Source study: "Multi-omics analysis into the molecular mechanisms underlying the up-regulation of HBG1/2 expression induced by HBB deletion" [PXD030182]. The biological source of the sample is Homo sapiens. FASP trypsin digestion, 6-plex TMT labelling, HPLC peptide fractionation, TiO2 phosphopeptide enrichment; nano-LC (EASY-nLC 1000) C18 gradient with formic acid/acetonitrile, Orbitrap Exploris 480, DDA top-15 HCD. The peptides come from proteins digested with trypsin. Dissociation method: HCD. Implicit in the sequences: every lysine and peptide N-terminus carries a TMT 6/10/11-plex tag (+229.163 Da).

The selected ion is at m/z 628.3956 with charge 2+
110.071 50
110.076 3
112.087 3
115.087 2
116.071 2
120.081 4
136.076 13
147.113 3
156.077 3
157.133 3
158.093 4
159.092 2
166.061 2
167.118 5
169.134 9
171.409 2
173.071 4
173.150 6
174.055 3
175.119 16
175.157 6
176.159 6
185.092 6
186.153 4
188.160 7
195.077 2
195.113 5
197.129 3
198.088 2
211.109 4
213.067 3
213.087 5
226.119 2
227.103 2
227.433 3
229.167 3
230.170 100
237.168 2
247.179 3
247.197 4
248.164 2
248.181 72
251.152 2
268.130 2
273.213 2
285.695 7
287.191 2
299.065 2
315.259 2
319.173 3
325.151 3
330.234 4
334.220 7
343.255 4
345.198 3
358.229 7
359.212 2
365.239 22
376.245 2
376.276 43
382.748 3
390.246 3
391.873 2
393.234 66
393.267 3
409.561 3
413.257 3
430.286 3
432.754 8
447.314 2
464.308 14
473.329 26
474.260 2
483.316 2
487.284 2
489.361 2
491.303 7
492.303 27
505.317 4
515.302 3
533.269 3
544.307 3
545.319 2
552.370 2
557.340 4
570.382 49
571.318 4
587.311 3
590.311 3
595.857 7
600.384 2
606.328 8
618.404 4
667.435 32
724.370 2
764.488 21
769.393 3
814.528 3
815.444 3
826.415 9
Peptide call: YVPPPPK (confident, 99%)
Calculated mass: 1254.7742 Da | Explained intensity: 50% | Protein's organism: Homo sapiens
Fragment annotation: imm Y = 136.076; whole tag = 230.170; y4++ = 334.220; a1 = 365.239; y1 = 376.276; y5++ = 382.748; b1 = 393.234; a2 = 464.308; y2 = 473.329; b2 = 492.303; y3-H2O = 552.370; y3 = 570.382; y4 = 667.435; y5 = 764.488